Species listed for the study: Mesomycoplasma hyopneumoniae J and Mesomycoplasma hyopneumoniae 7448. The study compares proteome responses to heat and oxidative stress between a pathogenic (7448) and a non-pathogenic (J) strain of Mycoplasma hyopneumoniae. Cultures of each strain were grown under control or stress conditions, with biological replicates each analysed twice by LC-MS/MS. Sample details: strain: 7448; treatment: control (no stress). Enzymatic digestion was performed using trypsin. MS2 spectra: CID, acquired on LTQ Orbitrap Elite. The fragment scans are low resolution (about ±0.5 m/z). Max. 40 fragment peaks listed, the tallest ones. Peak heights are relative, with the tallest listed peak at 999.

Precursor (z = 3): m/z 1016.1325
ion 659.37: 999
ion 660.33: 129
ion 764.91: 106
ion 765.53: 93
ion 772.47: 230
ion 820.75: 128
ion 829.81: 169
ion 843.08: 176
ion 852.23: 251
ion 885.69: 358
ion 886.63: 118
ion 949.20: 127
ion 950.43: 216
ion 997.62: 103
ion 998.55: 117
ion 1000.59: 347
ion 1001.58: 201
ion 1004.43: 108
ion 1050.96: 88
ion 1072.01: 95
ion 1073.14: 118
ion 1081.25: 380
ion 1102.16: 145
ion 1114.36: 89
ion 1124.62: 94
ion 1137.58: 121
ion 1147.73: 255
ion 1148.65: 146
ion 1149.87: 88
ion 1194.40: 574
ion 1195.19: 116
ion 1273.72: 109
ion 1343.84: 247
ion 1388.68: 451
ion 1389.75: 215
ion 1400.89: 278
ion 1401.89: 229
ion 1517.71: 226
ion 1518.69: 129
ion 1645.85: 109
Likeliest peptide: SFGSGFNLAIDFSGGTNFLIESSNSSYDL [tentative]
Observed mass: 3045.376 Da
Interpreted peaks: 1343.84 -> b13; 1400.89 -> b14 or b27++